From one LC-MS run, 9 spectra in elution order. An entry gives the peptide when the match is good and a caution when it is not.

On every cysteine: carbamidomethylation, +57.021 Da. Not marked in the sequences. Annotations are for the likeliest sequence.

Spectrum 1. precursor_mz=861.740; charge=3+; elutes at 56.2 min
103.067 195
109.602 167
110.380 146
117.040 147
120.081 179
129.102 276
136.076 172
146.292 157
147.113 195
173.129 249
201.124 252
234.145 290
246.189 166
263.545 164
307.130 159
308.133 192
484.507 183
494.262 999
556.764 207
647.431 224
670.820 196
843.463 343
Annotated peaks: {"y1+ +K": 147.113, "y2+ +S": 234.145, "y4+ +PY": 494.262, "b2+ +SL": 201.124, "b9++": 556.764, "y1-H2O+": 129.102, "a2+": 173.129, "Imm-F": 120.081, "Imm-Y": 136.076}
Call: SLLDTREHCLNEFNFPDPYSK via the M+1 peak
Confidence in the match: uncertain
Next best: SLLDTREHCLN[+0.9840]EFNFPDPYSK - outside chance; SLLDTREHCLNEFN[+0.9840]FPDPYSK - outside chance
The extra dalton could be deamidation or an isotope peak.

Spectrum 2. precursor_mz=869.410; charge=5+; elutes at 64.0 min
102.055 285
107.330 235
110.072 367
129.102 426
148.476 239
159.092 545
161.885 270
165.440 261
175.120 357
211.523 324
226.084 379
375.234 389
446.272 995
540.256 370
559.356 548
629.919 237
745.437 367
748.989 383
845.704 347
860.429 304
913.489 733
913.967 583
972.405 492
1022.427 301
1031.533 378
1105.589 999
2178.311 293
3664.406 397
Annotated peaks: {"y1+ +R": 175.120, "y3+ +LS": 375.234, "y4+ +A": 446.272, "y5+ +L": 559.356, "y6+ +W": 745.437, "y10+": 1105.589, "y17++": 913.489, "b5+": 540.256, "b17++": 1022.427, "Imm-E": 102.055, "Imm-H": 110.072, "Imm-W": 159.092}
Call: MTVAHM[+15.9949]WFDNQIHEADTTENQSGVSFDKTSATWLALSR via the M+2 peak
Confidence in the match: outside chance
Next best: MTVAHM[+15.9949]WFDN[+0.9840]QIHEADTTENQSGVSFDKTSATWLALSR via the M+1 peak - outside chance
The extra dalton could be deamidation or an isotope peak.

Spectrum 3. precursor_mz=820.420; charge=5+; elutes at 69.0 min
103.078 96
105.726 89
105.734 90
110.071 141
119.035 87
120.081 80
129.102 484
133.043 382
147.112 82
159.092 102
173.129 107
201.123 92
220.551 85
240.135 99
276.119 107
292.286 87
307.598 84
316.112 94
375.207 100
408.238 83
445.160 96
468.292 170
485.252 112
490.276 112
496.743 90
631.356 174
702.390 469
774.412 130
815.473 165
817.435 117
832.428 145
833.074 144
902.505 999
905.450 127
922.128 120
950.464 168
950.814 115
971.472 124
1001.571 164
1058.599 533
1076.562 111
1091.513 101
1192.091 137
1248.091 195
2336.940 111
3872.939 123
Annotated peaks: {"y1+ +K": 147.112, "y4+ +HLA": 468.292, "y5+ +Y": 631.356, "y6+ +A": 702.390, "y7+ +L": 815.473, "y7++": 408.238, "y8+ +S": 902.505, "y9+ +V": 1001.571, "y10+ +G": 1058.599, "b3+ +EGE": 316.112, "b4+ +E": 445.160, "b19++": 1091.513, "b22+++ +TVI": 832.428, "y1-H2O+": 129.102, "y2-NH3+": 201.123, "internal LAYH": 485.252, "Imm-H": 110.071, "Imm-C(cam)": 133.043, "Imm-W": 159.092}
Call: EGEEKPPLSAETQWKDRAETVIIGGGCVGVSLAYHLAK via the M+2 peak
Confidence in the match: probable
Next best: nothing close

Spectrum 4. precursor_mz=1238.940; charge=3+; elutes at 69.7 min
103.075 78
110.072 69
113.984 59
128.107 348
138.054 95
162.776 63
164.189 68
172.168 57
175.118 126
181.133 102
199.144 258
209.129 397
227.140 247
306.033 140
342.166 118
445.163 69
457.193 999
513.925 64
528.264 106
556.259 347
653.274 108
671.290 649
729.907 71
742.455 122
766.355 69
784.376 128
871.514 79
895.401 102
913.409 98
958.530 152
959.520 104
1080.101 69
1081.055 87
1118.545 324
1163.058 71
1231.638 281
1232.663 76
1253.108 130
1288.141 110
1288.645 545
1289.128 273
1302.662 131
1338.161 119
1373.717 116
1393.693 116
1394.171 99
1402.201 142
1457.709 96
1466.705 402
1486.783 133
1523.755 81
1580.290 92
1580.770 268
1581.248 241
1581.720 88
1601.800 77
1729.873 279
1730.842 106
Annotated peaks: {"y1+ +R": 175.118, "y7+": 742.455, "y8+ +E": 871.514, "y9+ +S": 958.530, "y10+ +C": 1118.545, "y11+ +L": 1231.638, "y12+ +A": 1302.662, "y13+ +A": 1373.717, "y14+ +L": 1486.783, "y15+ +D": 1601.800, "y17+ +GA": 1729.873, "y25++": 1288.141, "y30++": 1580.290, "b2+ +[+42.0106]-LA": 227.140, "b3+ +D": 342.166, "b4+ +D": 457.193, "b5+ +V": 556.259, "b6+ +D": 671.290, "b7+ +L": 784.376, "b8+ +E": 913.409, "y28-NH3++": 1457.709, "b2-H2O+": 209.129, "b6-H2O+": 653.274, "b7-H2O+": 766.355, "b8-H2O+": 895.401, "b22-NH3++": 1163.058, "a1+": 128.107, "a2+": 199.144, "a5+": 528.264, "Imm-H": 110.072}
Call: [+42.0106]-LADDVDLEQVANETHGHVGADLAALCSEAALQAIR
Confidence in the match: probable
Next best: nothing close

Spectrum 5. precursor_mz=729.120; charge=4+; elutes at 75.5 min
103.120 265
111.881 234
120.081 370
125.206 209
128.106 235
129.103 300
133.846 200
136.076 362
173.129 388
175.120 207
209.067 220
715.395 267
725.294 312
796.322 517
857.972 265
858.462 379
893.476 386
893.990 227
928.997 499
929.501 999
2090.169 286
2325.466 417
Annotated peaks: {"y1+ +R": 175.120, "y6+": 725.294, "y7+ +A": 796.322, "b15++": 857.972, "b16++ +A": 893.476, "b17++ +A": 928.997, "Imm-F": 120.081, "b17++ isotope": 929.501}
Call: FRPSLEERLESIISGAALM[+15.9949]ADSSCTR via the M+1 peak
Confidence in the match: uncertain
Next best: nothing close

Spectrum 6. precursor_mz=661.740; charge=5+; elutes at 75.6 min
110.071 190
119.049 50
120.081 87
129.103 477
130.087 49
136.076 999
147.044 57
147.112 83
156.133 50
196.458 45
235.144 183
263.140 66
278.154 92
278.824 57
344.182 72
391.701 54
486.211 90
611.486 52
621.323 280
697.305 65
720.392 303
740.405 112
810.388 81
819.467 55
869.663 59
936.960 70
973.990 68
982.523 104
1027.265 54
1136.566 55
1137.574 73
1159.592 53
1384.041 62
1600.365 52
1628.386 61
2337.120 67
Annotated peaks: {"y1+ +K": 147.112, "y2+ +M": 278.154, "y5+ +TEL": 621.323, "y6+ +V": 720.392, "y7+ +V": 819.467, "y8+ +Y": 982.523, "b4+": 486.211, "b6+ +PN": 697.305, "b7+ +I": 810.388, "b13++": 740.405, "b16++ +YDD": 936.960, "y1-H2O+": 129.103, "y1-NH3+": 130.087, "internal VY-CO": 235.144, "internal VY": 263.140, "internal TEL": 344.182, "Imm-H": 110.071, "Imm-Y": 136.076}
Call: YGQHPNIITLKDVYDDGKYVYVVTELMK via the M+3 peak
Confidence in the match: probable
Next best: nothing close

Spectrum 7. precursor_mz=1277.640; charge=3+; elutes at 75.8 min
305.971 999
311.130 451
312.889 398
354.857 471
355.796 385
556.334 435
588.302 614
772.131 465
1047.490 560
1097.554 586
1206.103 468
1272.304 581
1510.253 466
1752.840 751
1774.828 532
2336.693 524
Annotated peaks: {"y6+": 588.302, "y16+": 1752.840, "y27++": 1510.253, "b21++": 1206.103}
Call: CSSILLHGKEQPLDEELKDAFQNAYLELGGLGER via the M+1 peak
Confidence in the match: uncertain
Next best: nothing close

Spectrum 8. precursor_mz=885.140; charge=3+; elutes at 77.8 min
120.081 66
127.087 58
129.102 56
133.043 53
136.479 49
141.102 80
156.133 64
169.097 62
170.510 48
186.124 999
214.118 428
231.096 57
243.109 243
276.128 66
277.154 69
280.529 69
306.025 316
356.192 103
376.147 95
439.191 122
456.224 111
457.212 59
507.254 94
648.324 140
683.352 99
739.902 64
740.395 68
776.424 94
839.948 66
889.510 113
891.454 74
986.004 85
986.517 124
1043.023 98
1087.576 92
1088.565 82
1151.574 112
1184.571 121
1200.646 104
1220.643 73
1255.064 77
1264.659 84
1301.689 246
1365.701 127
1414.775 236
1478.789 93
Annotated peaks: {"y6+": 648.324, "y7+ +K": 776.424, "y8+ +I": 889.510, "y10+ +M[+15.9949]D": 1151.574, "y11+ +I": 1264.659, "y12+ +T": 1365.701, "y12++": 683.352, "y13+ +L": 1478.789, "y13++": 739.902, "y15++ +TV": 839.948, "y17++ +YE": 986.004, "b2+ +NV": 214.118, "b5+ +GNA": 456.224, "y9-H2O+": 986.517, "y10-CH4SO+": 1087.576, "b5-NH3+": 439.191, "a2+": 186.124, "internal ET": 231.096, "internal GNA": 243.109, "internal LY": 277.154, "internal GNAI": 356.192}
Call: NVGNAILYETVLTIM[+15.9949]DIKSESGLR via the M+1 peak
Confidence in the match: probable
Next best: nothing close

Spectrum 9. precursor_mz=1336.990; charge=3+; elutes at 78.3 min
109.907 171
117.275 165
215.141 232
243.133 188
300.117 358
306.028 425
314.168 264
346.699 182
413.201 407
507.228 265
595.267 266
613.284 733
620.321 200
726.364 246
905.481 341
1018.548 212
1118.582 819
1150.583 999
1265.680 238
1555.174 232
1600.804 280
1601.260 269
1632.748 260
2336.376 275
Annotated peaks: {"y4+": 507.228, "y5+ +I": 620.321, "y8+ +TAI": 905.481, "y20++": 1150.583, "b3-H2O+": 300.117, "b4-H2O+": 413.201, "b6-H2O+": 613.284, "b7-H2O+": 726.364, "internal TL": 215.141, "internal LE": 243.133, "internal LEA": 314.168}
Call: ESTLEAIGYICQDIDPEQLQDKSNEILTAIIQGM[+15.9949]R via the M+1 peak
Confidence in the match: uncertain
Next best: nothing close

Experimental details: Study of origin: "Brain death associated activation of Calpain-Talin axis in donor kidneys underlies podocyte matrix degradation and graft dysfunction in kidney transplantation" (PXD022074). Material from Homo sapiens was analysed. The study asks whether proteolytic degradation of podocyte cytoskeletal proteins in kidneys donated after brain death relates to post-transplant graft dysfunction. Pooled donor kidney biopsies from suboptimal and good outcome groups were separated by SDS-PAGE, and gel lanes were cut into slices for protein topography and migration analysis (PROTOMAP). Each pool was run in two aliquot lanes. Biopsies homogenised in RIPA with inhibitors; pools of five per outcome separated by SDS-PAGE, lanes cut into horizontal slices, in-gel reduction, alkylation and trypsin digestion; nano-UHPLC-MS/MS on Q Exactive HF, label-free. Conditions of this sample: run type: fraction series; material: kidney cortex biopsy, pooled; fraction: gel slice 08. Protease for the digest: trypsin. Spectra were acquired on Q Exactive HF.